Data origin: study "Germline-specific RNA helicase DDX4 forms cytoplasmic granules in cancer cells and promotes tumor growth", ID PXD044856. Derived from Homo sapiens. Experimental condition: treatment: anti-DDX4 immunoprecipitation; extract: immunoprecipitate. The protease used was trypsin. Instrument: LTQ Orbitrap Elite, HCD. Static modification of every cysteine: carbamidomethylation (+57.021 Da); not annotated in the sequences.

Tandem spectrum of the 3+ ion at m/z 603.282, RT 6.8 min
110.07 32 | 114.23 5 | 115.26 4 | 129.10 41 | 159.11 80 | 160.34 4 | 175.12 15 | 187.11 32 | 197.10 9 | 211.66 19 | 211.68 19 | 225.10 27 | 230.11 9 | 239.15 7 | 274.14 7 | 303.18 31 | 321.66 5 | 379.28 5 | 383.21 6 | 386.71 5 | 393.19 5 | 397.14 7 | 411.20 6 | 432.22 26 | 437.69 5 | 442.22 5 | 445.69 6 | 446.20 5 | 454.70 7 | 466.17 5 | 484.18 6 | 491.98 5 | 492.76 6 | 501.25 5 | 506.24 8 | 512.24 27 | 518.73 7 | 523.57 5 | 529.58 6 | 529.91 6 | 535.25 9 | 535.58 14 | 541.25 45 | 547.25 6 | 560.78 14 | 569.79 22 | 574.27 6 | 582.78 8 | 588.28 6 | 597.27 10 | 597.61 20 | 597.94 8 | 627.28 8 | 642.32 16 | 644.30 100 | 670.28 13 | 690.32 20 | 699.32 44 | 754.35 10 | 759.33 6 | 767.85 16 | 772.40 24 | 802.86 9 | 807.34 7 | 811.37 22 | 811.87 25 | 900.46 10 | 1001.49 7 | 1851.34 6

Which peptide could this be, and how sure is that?
SVSHGSN[+0.9840]HTQKPDEQR
ID confidence: probable, 95%
Also possible: none

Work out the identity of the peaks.
175.12 [y1], 303.18 [y2], 432.22 [y3], 547.25 [y4], 644.30 [y5], 772.40 [y6], 386.71 [y6²⁺], 900.46 [y7], 1001.49 [y8], 501.25 [y8²⁺], 569.79 [y9²⁺], 699.32 [y12²⁺], 767.85 [y13²⁺], 512.24 [y13³⁺], 811.37 [y14²⁺], 541.25 [y14³⁺], 187.11 [b2], 274.14 [b3], 411.20 [b4], 670.28 [b7], 807.34 [b8], 454.70 [b9²⁺], 518.73 [b10²⁺], 582.78 [b11²⁺], 627.28 [y5-NH3], 442.22 [y7-NH3²⁺], 560.78 [y9-H2O²⁺], 690.32 [y12-H2O²⁺], 759.33 [y13-NH3²⁺], 802.86 [y14-NH3²⁺], 393.19 [b4-H2O], 445.69 [b9-H2O²⁺], 574.27 [b11-NH3²⁺], 159.11 [a2], 383.21 [a4], 597.27 [precursor-H2O³⁺], 597.61 [precursor-NH3³⁺], 197.10 [internal SH-CO], 225.10 [internal SH], 230.11 [internal TQ], 397.14 [internal HGSN[+0.9840]], 110.07 [immonium H], 811.87 [y14²⁺ M+1]